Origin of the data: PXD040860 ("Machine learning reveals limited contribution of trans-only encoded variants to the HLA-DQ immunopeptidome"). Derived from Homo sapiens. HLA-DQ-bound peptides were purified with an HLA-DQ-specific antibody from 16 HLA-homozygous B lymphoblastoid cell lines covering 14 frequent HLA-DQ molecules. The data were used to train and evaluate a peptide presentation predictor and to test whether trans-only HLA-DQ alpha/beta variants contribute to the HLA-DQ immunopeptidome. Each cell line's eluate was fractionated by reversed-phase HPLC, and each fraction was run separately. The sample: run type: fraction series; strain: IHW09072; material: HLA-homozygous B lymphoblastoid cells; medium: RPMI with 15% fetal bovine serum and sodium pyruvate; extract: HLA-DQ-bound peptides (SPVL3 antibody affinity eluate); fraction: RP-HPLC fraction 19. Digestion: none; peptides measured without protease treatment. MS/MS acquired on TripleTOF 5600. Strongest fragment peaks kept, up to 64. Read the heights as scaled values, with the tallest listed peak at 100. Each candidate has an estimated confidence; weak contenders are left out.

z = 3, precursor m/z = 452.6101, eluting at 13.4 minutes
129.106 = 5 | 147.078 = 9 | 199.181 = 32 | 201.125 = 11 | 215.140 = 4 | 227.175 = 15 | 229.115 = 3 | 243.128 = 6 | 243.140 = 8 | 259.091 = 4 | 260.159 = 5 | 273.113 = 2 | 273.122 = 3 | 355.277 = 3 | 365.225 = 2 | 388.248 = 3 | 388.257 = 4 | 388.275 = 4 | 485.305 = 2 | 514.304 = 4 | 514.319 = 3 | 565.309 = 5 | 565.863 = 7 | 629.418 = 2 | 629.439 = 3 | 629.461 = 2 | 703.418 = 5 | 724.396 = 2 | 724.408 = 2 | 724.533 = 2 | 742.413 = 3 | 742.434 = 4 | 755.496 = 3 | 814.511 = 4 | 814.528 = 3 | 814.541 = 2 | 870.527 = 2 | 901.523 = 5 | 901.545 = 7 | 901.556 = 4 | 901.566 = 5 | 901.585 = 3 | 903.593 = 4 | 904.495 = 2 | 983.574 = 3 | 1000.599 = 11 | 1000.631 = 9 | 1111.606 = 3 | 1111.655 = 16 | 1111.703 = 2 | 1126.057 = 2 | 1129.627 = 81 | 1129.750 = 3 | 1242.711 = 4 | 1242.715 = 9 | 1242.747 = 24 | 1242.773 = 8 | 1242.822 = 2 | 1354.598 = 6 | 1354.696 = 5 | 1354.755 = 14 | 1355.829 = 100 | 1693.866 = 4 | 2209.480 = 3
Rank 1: IIEVSGQKIKLQ
Confidence in the match: 99%
Lower-ranked matches: none found
Modified residues: none
Share of listed intensity explained: 65%
Bond coverage: 9 of 11
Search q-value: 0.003
Measured neutral mass: 1354.808 Da
Residues whose order the peaks leave open: G6-Q7, K8-I9
Ions assigned: 147.078: y1 | 199.181: a2 | 201.125: internal-EV-CO | 227.175: b2 | 229.115: internal-EV | 243.128: y2-NH3 | 260.159: y2 | 273.122: internal-SGQ | 388.257: y3 | 629.439: y5 | 814.511: y7 | 901.545: y8 | 983.574: y9-NH3 | 1000.599: y9 | 1111.655: y10-H2O | 1129.627: y10 | 1242.747: y11 | 1355.829: parent